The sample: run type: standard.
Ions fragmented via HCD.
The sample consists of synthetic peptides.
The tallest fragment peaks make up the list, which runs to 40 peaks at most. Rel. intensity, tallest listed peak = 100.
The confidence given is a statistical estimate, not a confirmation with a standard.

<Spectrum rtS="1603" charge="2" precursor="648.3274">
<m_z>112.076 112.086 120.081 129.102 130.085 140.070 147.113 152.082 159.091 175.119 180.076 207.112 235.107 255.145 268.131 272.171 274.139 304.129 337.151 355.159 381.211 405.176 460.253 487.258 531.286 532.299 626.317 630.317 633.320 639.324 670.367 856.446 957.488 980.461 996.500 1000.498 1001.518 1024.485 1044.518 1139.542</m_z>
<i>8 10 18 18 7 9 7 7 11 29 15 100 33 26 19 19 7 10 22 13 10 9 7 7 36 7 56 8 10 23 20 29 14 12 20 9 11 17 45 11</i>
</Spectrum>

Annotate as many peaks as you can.
175.119: y1
272.171: y2
460.253: y4
531.286: y5
235.107: b2
1024.485: b9
255.145: y2-NH3
670.367: y6-NH3
856.446: y7-NH3
957.488: y8-NH3
1044.518: y9-NH3
304.129: b3-H2O
405.176: b4-H2O
207.112: a2
639.324: precursor-H2O++
112.086: imm R-NH3
120.081: imm F
159.091: imm W

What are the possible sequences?
SFSTWRASTPR
Posterior probability: 99%

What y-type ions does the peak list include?
y1, y2, y4 and y5.

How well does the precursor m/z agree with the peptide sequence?
Calculated m/z 648.3282 implies an error of -1.2 ppm.